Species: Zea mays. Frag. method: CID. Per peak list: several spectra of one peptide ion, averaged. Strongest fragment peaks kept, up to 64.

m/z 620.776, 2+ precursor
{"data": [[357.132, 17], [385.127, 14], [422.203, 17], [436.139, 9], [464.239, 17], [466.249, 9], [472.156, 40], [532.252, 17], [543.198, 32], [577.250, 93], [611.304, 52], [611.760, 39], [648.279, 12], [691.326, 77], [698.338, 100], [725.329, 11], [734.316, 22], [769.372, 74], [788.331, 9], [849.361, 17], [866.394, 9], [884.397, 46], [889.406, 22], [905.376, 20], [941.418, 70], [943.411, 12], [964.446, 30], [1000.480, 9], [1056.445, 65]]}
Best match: SPDGDASFTTSR, 99%
Mods: none; Chemical formula: C50H77N15O22; Calculated monoisotopic mass: 1239.5368 Da; Explained intensity: 70%; Bond coverage: 8 of 11
Assigned peaks: y4 = 464.24 | y5 = 611.30 | y6 = 698.34 | y7 = 769.37 | y8 = 884.40 | y9 = 941.42 | y10 = 1056.45 | y11++ = 577.25 | b4 = 357.13 | b5 = 472.16 | b6 = 543.20 | y8-H2O = 866.39 | parent-H2O++ = 611.76 | PDGD internal = 385.13